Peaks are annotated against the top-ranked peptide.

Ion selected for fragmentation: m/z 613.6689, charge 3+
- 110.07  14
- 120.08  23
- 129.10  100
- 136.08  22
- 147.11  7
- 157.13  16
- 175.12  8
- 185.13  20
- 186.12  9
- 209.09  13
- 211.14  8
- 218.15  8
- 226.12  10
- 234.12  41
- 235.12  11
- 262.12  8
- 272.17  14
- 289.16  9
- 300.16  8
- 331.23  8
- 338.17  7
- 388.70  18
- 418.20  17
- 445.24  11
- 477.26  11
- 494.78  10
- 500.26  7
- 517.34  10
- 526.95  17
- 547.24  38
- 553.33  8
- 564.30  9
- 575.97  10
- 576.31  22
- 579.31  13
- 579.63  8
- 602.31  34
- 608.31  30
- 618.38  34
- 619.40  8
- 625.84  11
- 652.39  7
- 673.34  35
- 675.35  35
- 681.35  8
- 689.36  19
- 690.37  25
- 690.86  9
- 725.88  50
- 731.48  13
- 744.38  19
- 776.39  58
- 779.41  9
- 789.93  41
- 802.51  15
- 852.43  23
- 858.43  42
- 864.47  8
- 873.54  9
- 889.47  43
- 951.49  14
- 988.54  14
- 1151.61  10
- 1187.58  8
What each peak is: 175.12 y1 +R, 272.17 y2 +P, 186.12 y3++ +V, 602.31 y5 +CQ, 673.34 y6 +A, 744.38 y7 +A, 858.43 y8 +N, 1187.58 y11 +ETV, 575.97 y17+++, 185.13 b2 +LA, 553.33 b6, 157.13 a2
What it could be:
1. LAASPLVETVNAACQVPR: very high, 99%
Formula: C79H135N23O25S
Monoisotopic mass: 1837.9720 Da
Precursor mass error: +7.0 ppm
Explained intensity: 19%
Bond coverage: 11 of 17
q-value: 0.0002
Source protein: FtsX-like permease family protein (Amuc_0334, B2UMW7)
Location: 88-105
Taxon: Akkermansia muciniphila
Likely interfering peptide: NFKAEVYVLTKEEGGR (3+), giving 262.12 b2, 289.16 y3, 418.20 y4, 547.24 y5, 675.35 y6, 689.36 b6, 776.39 y7, 852.43 b7, 889.47 y8, 951.49 b8, 988.54 y9, 1151.61 y10

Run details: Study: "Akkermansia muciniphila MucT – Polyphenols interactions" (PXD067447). Species sampled: Akkermansia muciniphila ATCC BAA-835. The protease used was trypsin. Acquisition details: instrument Orbitrap Exploris 480, fragmentation HCD.